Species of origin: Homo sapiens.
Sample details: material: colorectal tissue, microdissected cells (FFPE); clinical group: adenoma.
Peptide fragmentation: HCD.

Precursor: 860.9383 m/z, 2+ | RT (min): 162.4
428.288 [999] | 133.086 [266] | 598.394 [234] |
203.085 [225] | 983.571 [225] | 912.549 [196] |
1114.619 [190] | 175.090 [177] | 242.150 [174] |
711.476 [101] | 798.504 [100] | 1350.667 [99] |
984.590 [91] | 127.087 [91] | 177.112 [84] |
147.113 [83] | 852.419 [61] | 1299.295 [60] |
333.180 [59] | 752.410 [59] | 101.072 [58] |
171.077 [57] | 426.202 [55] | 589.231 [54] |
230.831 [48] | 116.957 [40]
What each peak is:
ion	m/z
y1+	147.11
y4+	428.29
y6+	598.39
y7+	711.48
y8+	798.50
y9+	912.55
y11+	1114.62
b2+	203.09
b6-H2O+	589.23
a2+	175.09
precursor-NH3++	852.42
Peptide: AMTSSEMANSLGLPALK - high, 99%
Formula: C72H125N19O25S2; Explained intensity: 62%; Bonds covered: 8 of 16; Protein match: ADP-ribosylation factor-like protein 1 (ARL1, P40616); Residues: 133-149; Observed mass: 1719.862 Da; Stretches of unproven order: A1-M2, T3-E6, M7-A8, G12-L13, P14-L16